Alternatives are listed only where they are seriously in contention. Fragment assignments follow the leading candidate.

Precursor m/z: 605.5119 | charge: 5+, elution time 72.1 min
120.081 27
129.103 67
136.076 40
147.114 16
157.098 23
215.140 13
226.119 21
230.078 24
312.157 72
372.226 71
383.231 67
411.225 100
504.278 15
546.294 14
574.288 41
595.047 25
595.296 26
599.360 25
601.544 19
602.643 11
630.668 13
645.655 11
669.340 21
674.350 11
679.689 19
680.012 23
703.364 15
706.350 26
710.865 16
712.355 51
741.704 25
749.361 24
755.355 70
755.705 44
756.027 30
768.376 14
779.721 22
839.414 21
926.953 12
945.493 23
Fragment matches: 147.114 y1+, 372.226 y3+, 599.360 y5+, 945.493 y18++, 630.668 y18+++, 679.689 y19+++, 703.364 y20+++, 741.704 y21+++, 779.721 y22+++, 312.157 b3+, 411.225 b4+, 574.288 b5+, 129.103 y1-H2O+, 383.231 a4+, 546.294 a5+, 157.098 int. VG, 226.119 int. PQ, 230.078 int. ND, 120.081 imm(F), 136.076 imm(Y)
Call: [Delta:H(2)C(2)]-LGDVYINDAFGTAHRAHSSMVGVNLPQK
Certainty: 40%

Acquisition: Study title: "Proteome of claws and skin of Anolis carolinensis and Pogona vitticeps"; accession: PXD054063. Species in the dataset: Anolis carolinensis and Pogona vitticeps. Sample conditions: material: back skin. enzyme=trypsin. Mass spectrometer Orbitrap Exploris 480, fragmentation HCD.